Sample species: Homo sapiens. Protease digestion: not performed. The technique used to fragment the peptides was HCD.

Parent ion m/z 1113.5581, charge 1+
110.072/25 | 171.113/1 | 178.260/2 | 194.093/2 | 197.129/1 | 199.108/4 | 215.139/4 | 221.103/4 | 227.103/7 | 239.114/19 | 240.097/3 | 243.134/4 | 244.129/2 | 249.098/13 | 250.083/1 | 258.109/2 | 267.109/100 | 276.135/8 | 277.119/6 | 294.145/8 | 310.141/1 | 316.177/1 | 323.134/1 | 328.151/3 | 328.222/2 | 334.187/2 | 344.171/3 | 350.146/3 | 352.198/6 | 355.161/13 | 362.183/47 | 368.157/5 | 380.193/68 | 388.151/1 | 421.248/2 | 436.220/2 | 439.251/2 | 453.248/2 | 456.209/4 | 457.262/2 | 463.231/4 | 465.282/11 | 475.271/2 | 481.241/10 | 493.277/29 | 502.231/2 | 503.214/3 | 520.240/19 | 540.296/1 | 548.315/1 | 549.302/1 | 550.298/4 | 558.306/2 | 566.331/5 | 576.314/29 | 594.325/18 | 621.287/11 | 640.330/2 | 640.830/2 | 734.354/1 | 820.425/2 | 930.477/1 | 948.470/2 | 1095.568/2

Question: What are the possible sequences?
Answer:
1) HEIITPEQF (prob. 98%)

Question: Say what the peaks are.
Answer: 294.145 -> y(2) +QF, 520.240 -> y(4) +PE, 621.287 -> y(5) +T, 267.109 -> b(2) +HE, 380.193 -> b(3) +I, 493.277 -> b(4) +I, 594.325 -> b(5) +T, 820.425 -> b(7) +PE, 948.470 -> b(8) +Q, 276.135 -> y(2)-H2O, 502.231 -> y(4)-H2O, 503.214 -> y(4)-NH3, 475.271 -> b(4)-H2O, 576.314 -> b(5)-H2O, 239.114 -> a(2), 352.198 -> a(3), 465.282 -> a(4), 566.331 -> a(5), 171.113 -> int(TP-CO), 197.129 -> int(IT-H2O), 199.108 -> int(TP), 215.139 -> int(IT), 227.103 -> int(PE), 240.097 -> int(EQ-H2O), 243.134 -> int(EI), 258.109 -> int(EQ), 310.141 -> int(TPE-H2O), 328.151 -> int(TPE), 328.222 -> int(IIT), 355.161 -> int(PEQ), 456.209 -> int(TPEQ), 457.262 -> int(EIIT), 110.072 -> imm. H

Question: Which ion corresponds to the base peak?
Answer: For m/z 267.109, the assignment is b(2): the first 2 residues (HE), charge 1+.

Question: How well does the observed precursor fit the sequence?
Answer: The calculated m/z equals 1113.5575; accordingly, the error equals +0.5 ppm.

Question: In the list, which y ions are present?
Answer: y2, y4 and y5.